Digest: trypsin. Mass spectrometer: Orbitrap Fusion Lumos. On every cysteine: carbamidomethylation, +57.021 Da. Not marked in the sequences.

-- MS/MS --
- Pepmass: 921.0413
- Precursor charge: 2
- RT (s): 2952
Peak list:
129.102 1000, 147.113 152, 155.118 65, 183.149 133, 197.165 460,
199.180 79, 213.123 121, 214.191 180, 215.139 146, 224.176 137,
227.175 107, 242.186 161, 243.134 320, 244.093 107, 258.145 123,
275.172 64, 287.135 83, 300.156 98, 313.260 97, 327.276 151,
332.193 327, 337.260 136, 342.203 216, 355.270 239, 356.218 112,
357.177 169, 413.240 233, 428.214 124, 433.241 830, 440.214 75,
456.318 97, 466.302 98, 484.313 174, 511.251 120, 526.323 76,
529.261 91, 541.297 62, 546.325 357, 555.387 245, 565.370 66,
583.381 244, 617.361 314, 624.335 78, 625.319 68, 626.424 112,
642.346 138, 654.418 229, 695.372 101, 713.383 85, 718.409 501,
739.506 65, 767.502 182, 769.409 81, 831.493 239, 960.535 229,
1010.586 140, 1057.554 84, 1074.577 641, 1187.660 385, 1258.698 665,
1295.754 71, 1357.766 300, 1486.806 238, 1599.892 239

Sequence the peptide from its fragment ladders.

The 2+ precursor at m/z 921.0413 corresponds to a neutral mass of 1840.068 Da.

The y ladder begins at 19.018 (water plus a proton) and is read from the C-terminus:
y1 147.113: +128.095 = K
y2 275.172: +128.059 = Q
y3 332.193: +57.021 = G
y4 433.241: +101.048 = T
y5 546.325: +113.084 = L/I
y6 617.361: +71.036 = A
y7 718.409: +101.048 = T
y8 831.493: +113.084 = L/I
y9 960.535: +129.042 = E
y10 1074.577: +114.042 = N
y11 1187.660: +113.083 = L/I
y12 1258.698: +71.038 = A
y13 1357.766: +99.068 = V
y14 1486.806: +129.040 = E
y15 1599.892: +113.086 = L/I
Subtract the last y ion from the whole peptide (MH+): 241.18 = maybe K + L/I; order not shown

b series from the N-terminal end, starting value H+ (1.007):
b2 242.186: +241.179 = maybe K + L/I; order not shown
b3 355.270: +113.084 = L/I
b4 484.313: +129.043 = E
b5 583.381: +99.068 = V
b6 654.418: +71.037 = A
b7 767.502: +113.084 = L/I
b9 1010.586: +243.084 = maybe D + Q, or E + N, or G + W; order not shown
b 1295.754: +285.168 = an open gap

The steps fix <241.179>LEVALNELTALTGQK, where a mass stands for residues that they leave open. Any L could be I.

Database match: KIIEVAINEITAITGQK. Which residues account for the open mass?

The gap of 241.179 is KI, calculated 241.179.
Whole peptide: calculated 1840.067 Da, measured 1840.068.

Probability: 0.99
Peak identities:
129.10,y1-H2O
433.24,y4
1258.70,y12
1074.58,y10
718.41,y7
1187.66,y11
546.33,y5
332.19,y3
243.13,IE internal
617.36,y6
1357.77,y13
555.39,a5
583.38,b5
831.49,y8
1599.89,y15
355.27,b3
1486.81,y14
413.24,IEVA internal
654.42,b6
960.54,y9
342.20,IEV internal
767.50,b7
214.19,a2
484.31,b4
357.18,INE internal
242.19,b2
147.11,y1
327.28,a3
215.14,IT internal
1010.59,b9
224.18,b2-H2O
337.26,b3-H2O
428.21,AINE internal
258.15,y2-NH3
626.42,a6
356.22,IIE internal
244.09,NE internal
227.18,II internal
466.30,b4-H2O
300.16,EVA internal
456.32,a4
1057.55,y10-NH3
287.14,TGQ internal
199.18,II-CO internal
1295.75,b12
565.37,b5-H2O
739.51,a7
275.17,y2